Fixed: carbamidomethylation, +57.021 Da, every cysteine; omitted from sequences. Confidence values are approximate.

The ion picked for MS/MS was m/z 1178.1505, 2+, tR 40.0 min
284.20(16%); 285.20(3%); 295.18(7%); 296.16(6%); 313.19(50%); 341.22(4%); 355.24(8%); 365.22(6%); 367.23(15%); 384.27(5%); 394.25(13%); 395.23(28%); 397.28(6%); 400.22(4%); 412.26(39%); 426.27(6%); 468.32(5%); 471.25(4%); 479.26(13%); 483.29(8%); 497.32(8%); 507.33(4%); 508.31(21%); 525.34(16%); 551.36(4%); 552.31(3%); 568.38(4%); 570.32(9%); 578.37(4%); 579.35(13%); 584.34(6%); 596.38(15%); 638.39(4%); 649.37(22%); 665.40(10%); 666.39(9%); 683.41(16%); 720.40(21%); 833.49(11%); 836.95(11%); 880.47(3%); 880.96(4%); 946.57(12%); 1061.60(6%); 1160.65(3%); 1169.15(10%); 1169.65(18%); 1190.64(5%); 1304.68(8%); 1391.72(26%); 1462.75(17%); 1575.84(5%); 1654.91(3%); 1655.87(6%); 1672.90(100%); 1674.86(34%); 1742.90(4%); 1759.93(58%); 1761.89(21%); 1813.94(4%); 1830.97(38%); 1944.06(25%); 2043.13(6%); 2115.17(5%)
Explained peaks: 284.20 [int LAV]; 295.18 [b3-H2O+]; 296.16 [b3-NH3+]; 313.19 [b3+]; 355.24 [int AVLA]; 365.22 [y3+]; 394.25 [b4-H2O+]; 395.23 [b4-NH3+]; 397.28 [int LAVL]; 412.26 [b4+]; 479.26 [y4+]; 507.33 [b5-H2O+]; 508.31 [b5-NH3+]; 525.34 [b5+]; 568.38 [a6+]; 578.37 [b6-H2O+]; 579.35 [b6-NH3+]; 596.38 [b6+]; 649.37 [y6+]; 665.40 [b7-H2O+]; 683.41 [b7+]; 720.40 [y7+]; 833.49 [y8+]; 836.95 [y16++]; 880.47 [y17++]; 946.57 [y9+]; 1061.60 [y10+]; 1169.15 [p-H2O++]; 1169.65 [p-H2O++ 13C]; 1190.64 [y11+]; 1304.68 [y12+]; 1391.72 [y13+]; 1462.75 [y14+]; 1575.84 [y15+]; 1655.87 [y16-NH3+]; 1672.90 [y16+]; 1742.90 [y17-NH3+]; 1759.93 [y17+]; 1813.94 [y18-NH3+]; 1830.97 [y18+]; 1944.06 [y19+]; 2043.13 [y20+]
Match: QLAVLASPLASNEDLLAGLNFAK
Match confidence: 99%
Other candidates: n/a
PTMs: none; Calculated mass: 2354.2846 Da; Intensity explained: 81%; Cleavages seen: 17 of 22; Precursor neutral mass: 2354.286 Da; Residues the ladder does not order: Q1-A3, G18-L19, F21-K23

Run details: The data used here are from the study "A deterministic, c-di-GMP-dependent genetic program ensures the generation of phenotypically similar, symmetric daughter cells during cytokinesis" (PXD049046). The sample originates from Myxococcus xanthus. The sample: material: cells; treatment: biotin 100 µM and cephalexin 35 µg/ml; time: 4 h; medium: 1% CTT liquid medium; extract: streptavidin enrichment of biotinylated proteins, on-bead tryptic digest. Enzymatic digestion was performed using trypsin. Instrument: Orbitrap Exploris 480 (fragmentation by HCD).